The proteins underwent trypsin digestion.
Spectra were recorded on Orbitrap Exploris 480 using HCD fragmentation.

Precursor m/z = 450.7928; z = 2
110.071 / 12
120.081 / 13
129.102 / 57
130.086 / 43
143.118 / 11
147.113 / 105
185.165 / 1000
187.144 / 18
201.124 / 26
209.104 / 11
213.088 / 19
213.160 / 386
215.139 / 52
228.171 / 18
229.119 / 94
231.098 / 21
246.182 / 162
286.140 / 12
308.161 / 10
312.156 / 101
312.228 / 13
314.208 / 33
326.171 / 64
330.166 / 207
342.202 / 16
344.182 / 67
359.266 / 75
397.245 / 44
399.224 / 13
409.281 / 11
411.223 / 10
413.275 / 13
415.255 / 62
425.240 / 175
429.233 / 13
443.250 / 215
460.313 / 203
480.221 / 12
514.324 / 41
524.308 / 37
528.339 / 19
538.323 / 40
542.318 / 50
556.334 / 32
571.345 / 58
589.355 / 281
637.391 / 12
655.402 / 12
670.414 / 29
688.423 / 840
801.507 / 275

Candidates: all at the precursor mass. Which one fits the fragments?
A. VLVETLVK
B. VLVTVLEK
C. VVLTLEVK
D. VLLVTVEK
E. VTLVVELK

The peptide is VLVETLVK (A). b and y ions matched in the spectrum: 11 for A, 7 for B, 7 for C, 4 for D and 5 for E.

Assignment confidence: high, 99%
Interpreted peaks: y1-H2O = 129.102, y1-NH3 = 130.086, y1 = 147.113, a2 = 185.165, internal-TL-CO = 187.144, internal-VE-CO = 201.124, internal-ET-H2O = 213.088, b2 = 213.160, internal-TL = 215.139, y2-H2O = 228.171, internal-VE = 229.119, internal-ET = 231.098, y2 = 246.182, internal-VET-H2O = 312.156, b3 = 312.228, internal-TLV = 314.208, internal-ETL-H2O = 326.171, internal-VET = 330.166, internal-LVE = 342.202, internal-ETL = 344.182, y3 = 359.266, internal-LVET = 443.250, y4 = 460.313, a5 = 514.324, b5-H2O = 524.308, b5 = 542.318, y5-H2O = 571.345, y5 = 589.355, b6-H2O = 637.391, b6 = 655.402, y6-H2O = 670.414, y6 = 688.423, y7 = 801.507